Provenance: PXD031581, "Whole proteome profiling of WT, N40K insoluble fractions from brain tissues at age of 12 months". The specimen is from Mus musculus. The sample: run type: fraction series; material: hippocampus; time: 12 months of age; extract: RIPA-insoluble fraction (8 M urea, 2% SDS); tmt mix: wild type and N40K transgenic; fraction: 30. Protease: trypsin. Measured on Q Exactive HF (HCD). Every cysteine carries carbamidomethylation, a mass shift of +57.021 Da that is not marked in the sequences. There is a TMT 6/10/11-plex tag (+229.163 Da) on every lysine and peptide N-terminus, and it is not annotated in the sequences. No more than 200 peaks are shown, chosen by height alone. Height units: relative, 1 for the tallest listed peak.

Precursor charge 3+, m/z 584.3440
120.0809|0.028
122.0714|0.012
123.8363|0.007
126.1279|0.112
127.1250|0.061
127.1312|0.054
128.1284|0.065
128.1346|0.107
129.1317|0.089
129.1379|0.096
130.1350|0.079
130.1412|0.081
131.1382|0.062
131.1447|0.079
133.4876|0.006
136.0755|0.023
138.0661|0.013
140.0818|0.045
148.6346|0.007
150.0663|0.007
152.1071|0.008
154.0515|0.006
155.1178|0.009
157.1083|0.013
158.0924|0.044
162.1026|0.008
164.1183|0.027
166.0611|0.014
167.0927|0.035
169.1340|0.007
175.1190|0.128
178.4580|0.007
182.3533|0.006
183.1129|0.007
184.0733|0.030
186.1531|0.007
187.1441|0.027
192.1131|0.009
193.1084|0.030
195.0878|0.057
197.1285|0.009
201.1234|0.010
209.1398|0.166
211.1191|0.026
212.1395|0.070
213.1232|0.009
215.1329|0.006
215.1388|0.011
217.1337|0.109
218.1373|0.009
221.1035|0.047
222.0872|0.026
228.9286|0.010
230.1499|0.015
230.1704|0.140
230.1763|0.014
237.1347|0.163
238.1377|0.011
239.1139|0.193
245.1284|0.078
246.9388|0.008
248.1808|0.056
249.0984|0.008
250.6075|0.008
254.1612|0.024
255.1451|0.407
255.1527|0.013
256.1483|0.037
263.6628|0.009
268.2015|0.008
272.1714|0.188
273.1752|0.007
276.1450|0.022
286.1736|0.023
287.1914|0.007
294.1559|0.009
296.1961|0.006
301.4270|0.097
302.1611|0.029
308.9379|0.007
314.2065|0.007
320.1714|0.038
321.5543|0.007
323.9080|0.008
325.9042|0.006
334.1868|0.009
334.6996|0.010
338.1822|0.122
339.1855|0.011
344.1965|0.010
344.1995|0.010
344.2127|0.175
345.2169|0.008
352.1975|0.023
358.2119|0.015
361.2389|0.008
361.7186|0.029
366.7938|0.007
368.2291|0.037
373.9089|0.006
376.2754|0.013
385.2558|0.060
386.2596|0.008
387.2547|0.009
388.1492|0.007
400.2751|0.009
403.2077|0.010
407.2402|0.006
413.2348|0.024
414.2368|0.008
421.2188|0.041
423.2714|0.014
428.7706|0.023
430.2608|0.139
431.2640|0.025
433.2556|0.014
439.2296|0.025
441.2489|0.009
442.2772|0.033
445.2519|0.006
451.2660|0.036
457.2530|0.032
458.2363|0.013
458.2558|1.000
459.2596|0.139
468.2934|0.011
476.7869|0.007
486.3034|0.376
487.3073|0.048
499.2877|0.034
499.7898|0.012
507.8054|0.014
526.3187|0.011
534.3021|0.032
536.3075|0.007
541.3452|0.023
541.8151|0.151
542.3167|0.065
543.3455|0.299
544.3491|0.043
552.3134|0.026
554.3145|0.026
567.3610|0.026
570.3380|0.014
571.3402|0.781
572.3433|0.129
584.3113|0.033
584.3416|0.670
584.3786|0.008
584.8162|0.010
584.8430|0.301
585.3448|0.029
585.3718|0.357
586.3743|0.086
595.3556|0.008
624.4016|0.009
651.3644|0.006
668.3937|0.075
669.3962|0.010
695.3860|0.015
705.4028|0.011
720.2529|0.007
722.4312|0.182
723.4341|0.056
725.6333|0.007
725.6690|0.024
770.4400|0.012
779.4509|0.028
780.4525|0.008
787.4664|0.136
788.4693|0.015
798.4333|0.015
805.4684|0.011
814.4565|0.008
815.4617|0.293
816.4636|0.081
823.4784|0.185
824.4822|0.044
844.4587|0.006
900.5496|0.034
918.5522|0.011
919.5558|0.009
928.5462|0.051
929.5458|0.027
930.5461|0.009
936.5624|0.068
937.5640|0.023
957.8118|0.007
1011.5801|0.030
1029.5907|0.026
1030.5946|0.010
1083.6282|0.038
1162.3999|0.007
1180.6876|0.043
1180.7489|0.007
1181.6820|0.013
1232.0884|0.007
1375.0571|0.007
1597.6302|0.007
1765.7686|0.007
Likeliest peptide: NNLPFLTHVTLPR
Estimated probability: 99%
Modifications: only the fixed ones; Explained intensity: 77%; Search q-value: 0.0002; Organism: Mus musculus; Measured neutral mass: 1750.010 Da; Order not shown by the fragments: H8-V9
Marked peaks:
- 175.1190: y1 +R
- 272.1714: y2 +P
- 385.2558: y3 +L
- 486.3034: y4 +T
- 722.4312: y6 +HV
- 361.7186: y6^2+
- 823.4784: y7 +T
- 936.5624: y8 +L
- 1083.6282: y9 +F
- 1180.6876: y10 +P
- 344.2127: b1 +N
- 458.2558: b2 +N
- 571.3402: b3 +L
- 668.3937: b4 +P
- 815.4617: b5 +F
- 928.5462: b6 +L
- 1029.5907: b7 +T
- 157.1083: y1-H2O
- 158.0924: y1-NH3
- 254.1612: y2-H2O
- 255.1451: y2-NH3
- 368.2291: y3-NH3
- 468.2934: y4-H2O
- 567.3610: y5-H2O
- 705.4028: y6-NH3
- 805.4684: y7-H2O
- 918.5522: y8-H2O
- 554.3145: b3-NH3
- 651.3644: b4-NH3
- 798.4333: b5-NH3
- 1011.5801: b7-H2O
- 430.2608: a2
- 543.3455: a3
- 787.4664: a5
- 900.5496: a6
- 584.3416: precursor^3+
- 183.1129: VT-H2O internal
- 187.1441: LT-CO internal
- 197.1285: LT-H2O internal
- 201.1234: VT internal
- 209.1398: HV-CO internal
- 211.1191: TH-CO internal
- 215.1388: LT internal
- 217.1337: PF-CO internal
- 221.1035: TH-H2O internal
- 237.1347: HV internal
- 239.1139: TH internal
- 245.1284: PF internal
- 296.1961: VTL-H2O internal
- 314.2065: VTL internal
- 320.1714: THV-H2O internal
- 334.1868: LTH-H2O internal
- 338.1822: THV internal
- 352.1975: LTH internal
- 358.2119: LPF internal
- 439.2296: THVT internal
- 451.2660: LTHV internal
- 459.2596: PFLT internal
- 695.3860: PFLTHV internal
- 120.0809: imm(F)
- 230.1704: tag ion
- 126.1279: reporter
- 127.1250: reporter
- 127.1312: reporter
- 128.1284: reporter
- 128.1346: reporter
- 129.1317: reporter
- 129.1379: reporter
- 130.1350: reporter
- 130.1412: reporter
- 131.1382: reporter
- 131.1447: reporter
- 218.1373: PF-CO internal 13C
- 238.1377: HV internal 13C
- 256.1483: y2-NH3 13C
- 273.1752: y2 13C
- 339.1855: THV internal 13C
- 345.2169: b1 13C
- 386.2596: y3 13C
- 431.2640: a2 13C
- 487.3073: y4 13C
- 544.3491: a3 13C
- 572.3433: b3 13C
- 669.3962: b4 13C
- 723.4341: y6 13C
- 788.4693: a5 13C
- 816.4636: b5 13C
- 824.4822: y7 13C
- 919.5558: y8-H2O 13C
- 929.5458: b6 13C
- 930.5461: b6 13C2
- 937.5640: y8 13C
- 1030.5946: b7 13C
- 1181.6820: y10 13C